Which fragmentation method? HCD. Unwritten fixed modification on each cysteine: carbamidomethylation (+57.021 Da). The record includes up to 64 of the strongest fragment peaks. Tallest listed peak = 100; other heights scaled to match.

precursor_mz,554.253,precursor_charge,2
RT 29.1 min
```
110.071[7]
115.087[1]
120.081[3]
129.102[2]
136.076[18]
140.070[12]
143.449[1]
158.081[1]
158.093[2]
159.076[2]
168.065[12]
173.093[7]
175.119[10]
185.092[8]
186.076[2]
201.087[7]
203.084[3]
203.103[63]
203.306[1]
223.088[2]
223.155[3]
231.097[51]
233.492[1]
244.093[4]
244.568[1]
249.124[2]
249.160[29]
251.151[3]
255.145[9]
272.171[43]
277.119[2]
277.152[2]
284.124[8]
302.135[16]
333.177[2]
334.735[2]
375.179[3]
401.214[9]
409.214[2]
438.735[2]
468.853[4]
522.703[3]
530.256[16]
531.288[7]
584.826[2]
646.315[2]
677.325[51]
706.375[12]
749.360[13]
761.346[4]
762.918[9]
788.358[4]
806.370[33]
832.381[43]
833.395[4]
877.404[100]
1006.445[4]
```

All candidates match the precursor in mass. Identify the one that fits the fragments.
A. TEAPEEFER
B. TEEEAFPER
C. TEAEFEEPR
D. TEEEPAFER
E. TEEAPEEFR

TEAEFEEPR, option C. Matches among the b and y ions: 6 for A, 5 for B, 10 for C, 4 for D and 5 for E.

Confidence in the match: 99%
Annotated peaks:
y1+ 175.12
y2+ 272.17
y3+ 401.21
y4+ 530.26
y5+ 677.33
y6+ 806.37
y7+ 877.40
y8+ 1006.45
b2+ 231.10
b3+ 302.14
y1-NH3+ 158.09
y2-NH3+ 255.15
y6-H2O+ 788.36
b3-H2O+ 284.12
a2+ 203.10
internal-EA-CO 173.09
internal-EA 201.09
internal-EF-CO 249.12
internal-EF 277.12
imm(F) 120.08